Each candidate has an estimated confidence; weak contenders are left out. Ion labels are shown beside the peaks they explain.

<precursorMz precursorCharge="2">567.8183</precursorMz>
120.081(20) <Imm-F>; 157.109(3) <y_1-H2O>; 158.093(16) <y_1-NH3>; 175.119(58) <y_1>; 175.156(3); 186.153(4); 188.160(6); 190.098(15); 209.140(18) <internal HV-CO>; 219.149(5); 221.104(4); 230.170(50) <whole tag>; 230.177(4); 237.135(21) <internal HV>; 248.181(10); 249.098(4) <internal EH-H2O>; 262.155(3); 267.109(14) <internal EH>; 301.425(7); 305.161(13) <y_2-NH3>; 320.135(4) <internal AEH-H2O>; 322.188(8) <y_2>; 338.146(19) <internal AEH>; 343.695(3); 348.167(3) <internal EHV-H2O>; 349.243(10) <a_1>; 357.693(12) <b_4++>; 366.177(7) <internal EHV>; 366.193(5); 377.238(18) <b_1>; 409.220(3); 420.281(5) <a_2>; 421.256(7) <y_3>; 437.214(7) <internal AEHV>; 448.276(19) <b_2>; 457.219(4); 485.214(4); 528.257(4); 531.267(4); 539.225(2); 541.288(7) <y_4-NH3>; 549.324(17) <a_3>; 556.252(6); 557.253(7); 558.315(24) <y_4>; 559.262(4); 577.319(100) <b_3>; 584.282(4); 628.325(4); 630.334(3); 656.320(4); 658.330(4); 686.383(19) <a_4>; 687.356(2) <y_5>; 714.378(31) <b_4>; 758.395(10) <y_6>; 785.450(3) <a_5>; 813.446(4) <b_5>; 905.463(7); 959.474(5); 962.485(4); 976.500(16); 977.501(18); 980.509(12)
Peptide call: [+229.1629]-FAEHVFR (confidence 0.99)
Mods: a TMT 6/10/11-plex tag on the N-terminus
Formula: C51[13C]4H80N13[15N]O12
Intensity explained: 75%
Bond coverage: 6 of 6
Residues whose order the peaks leave open: none

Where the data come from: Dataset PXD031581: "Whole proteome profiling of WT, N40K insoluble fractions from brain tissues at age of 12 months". Sample species: Mus musculus. Conditions of this sample: run type: fraction series; material: hippocampus; time: 12 months of age; extract: RIPA-insoluble fraction (8 M urea, 2% SDS); tmt mix: wild type and N40K transgenic; fraction: 15. Proteins were proteolysed with trypsin. Instrument: Q Exactive HF; fragmentation: HCD.